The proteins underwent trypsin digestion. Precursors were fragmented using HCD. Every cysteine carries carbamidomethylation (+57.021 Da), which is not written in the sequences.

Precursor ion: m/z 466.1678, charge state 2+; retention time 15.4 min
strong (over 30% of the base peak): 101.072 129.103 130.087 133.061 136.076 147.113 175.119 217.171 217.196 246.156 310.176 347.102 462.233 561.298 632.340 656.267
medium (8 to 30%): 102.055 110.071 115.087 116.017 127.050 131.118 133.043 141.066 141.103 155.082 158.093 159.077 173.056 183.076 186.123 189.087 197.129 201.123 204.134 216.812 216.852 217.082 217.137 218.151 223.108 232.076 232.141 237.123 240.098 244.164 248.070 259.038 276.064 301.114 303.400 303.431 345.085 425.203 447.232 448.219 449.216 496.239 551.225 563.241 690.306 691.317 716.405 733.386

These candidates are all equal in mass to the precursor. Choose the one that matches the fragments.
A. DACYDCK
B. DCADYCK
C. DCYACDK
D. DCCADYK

Option D.

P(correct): 99%
Peaks accounted for:
ion	m/z
y1 +K	147.113
y2 +Y	310.176
y3 +D	425.203
y4 +A	496.239
y5 +C	656.267
b2 +DC	276.064
y1-H2O	129.103
y1-NH3	130.087
a2	248.070
int CAD	347.102
Imm-C(cam)	133.043
Imm-Y	136.076